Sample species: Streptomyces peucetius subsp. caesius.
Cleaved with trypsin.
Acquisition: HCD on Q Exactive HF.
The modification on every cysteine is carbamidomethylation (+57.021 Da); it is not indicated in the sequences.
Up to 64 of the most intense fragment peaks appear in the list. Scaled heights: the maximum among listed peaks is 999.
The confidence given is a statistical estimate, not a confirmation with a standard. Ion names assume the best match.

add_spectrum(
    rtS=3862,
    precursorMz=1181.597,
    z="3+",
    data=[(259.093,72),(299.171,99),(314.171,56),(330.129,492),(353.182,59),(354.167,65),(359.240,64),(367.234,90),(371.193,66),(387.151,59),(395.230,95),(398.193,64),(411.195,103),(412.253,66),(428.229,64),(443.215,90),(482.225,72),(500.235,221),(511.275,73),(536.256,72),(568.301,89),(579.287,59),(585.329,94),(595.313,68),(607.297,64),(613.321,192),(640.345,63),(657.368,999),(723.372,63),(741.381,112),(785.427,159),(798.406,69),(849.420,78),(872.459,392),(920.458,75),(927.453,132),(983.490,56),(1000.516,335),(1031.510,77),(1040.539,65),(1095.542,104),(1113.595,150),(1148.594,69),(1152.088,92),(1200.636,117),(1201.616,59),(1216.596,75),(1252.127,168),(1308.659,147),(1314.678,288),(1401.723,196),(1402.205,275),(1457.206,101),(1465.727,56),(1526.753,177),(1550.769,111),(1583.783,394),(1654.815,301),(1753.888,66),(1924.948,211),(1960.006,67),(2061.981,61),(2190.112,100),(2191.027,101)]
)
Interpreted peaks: 359.240 [y3]; 657.368 [y6]; 785.427 [y7]; 872.459 [y8]; 1000.516 [y9]; 1113.595 [y10]; 1200.636 [y11]; 1314.678 [y12]; 1526.753 [y14]; 1583.783 [y15]; 1654.815 [y16]; 1753.888 [y17]; 1924.948 [y19]; 2061.981 [y20]; 1031.510 [y20(2+)]; 1095.542 [y22(2+)]; 1152.088 [y23(2+)]; 1216.596 [y24(2+)]; 1252.127 [y25(2+)]; 1308.659 [y26(2+)]; 1465.727 [y28(2+)]; 1550.769 [y30(2+)]; 330.129 [b3]; 443.215 [b4]; 500.235 [b5]; 613.321 [b6]; 741.381 [b7]; 927.453 [b8]; 1040.539 [b9]; 1960.006 [b19]; 640.345 [y6-NH3]; 983.490 [y9-NH3]; 1457.206 [y28-NH3(2+)]; 482.225 [b5-H2O]; 595.313 [b6-H2O]; 723.372 [b7-H2O]; 585.329 [a6]; 259.093 [EE internal]; 299.171 [GLQ internal]; 314.171 [IAE internal]; 371.193 [AEIG internal]; 412.253 [LGLQ internal]; 428.229 [LQW internal]
Shortlist:
- AEELGLQWIAEIGAHGNVAGPDNSLQSQPSNAIR: very strong, 99%
Modifications: none
Intensity explained: 78%
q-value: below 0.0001
Precursor neutral mass: 3541.769 Da